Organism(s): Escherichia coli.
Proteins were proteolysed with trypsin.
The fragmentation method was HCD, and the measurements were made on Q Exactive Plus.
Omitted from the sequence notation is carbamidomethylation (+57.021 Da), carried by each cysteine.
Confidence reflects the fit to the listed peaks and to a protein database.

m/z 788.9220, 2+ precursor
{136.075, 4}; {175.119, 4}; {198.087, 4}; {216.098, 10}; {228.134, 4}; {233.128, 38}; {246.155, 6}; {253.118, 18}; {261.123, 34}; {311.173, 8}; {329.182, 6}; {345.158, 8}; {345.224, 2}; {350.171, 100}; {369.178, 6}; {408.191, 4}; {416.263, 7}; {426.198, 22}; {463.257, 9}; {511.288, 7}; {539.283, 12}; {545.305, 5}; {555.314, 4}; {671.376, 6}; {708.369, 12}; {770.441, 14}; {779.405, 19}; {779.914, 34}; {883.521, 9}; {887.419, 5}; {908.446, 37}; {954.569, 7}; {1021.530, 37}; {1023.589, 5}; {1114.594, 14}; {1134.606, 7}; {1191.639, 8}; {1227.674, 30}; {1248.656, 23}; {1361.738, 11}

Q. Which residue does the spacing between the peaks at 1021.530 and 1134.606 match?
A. The difference is 113.076, which corresponds to leucine or isoleucine (L/I), residue mass 113.084.

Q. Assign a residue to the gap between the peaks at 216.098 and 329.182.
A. The gap amounts to 113.084; the matching residue is leucine or isoleucine (L/I) at residue mass 113.084.

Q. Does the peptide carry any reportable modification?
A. Nope.

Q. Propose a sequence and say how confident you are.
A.
#1 QSLGGLIEAYEAVAR	high, 99%

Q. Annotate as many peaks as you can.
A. y1+ (175.119) | y2+ (246.155) | y3+ (345.224) | y4+ (416.263) | y5+ (545.305) | y6+ (708.369) | y7+ (779.405) | y8+ (908.446) | y9+ (1021.530) | y10+ (1134.606) | y11+ (1191.639) | y12+ (1248.656) | y13+ (1361.738) | b2+ (216.098) | b3+ (329.182) | b2-H2O+ (198.087) | b3-H2O+ (311.173) | b4-NH3+ (369.178) | b5-NH3+ (426.198) | b6-NH3+ (539.283) | parent-H2O++ (779.914) | internal-LGG (228.134) | Imm-Y (136.075)

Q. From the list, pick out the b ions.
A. b2 and b3.

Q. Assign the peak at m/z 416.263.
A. The peak at m/z 416.263 comes from y4+, that is, the last 4 residues (AVAR), charge 1+.

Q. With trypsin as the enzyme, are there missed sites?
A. There are none.